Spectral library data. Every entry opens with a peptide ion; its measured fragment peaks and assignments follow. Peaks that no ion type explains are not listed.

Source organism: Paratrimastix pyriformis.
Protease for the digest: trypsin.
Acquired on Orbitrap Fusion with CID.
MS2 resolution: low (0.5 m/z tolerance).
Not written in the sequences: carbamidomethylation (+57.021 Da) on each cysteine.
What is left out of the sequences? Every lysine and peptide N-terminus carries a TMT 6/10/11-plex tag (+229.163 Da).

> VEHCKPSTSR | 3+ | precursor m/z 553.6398
BEGIN PEAKS
175.2 47 <y1>,
301.3 56 <a1>,
329.2 106 <b1>,
430.3 44 <a2>,
452.9 73 <y6^2>,
458.3 371 <b2>,
459.3 41 <b2 M+1>,
532.6 622 <y7^2>,
547.7 999 <parent-H2O^3>,
601.4 772 <y8^2>,
648.9 43 <b7^2>,
665.9 377 <y9^2>,
699.4 43 <b8^2>,
734.0 257 <b9-H2O^2>,
743.0 433 <b9^2>,
755.3 103 <b4>
END PEAKS
Confidence: 0.99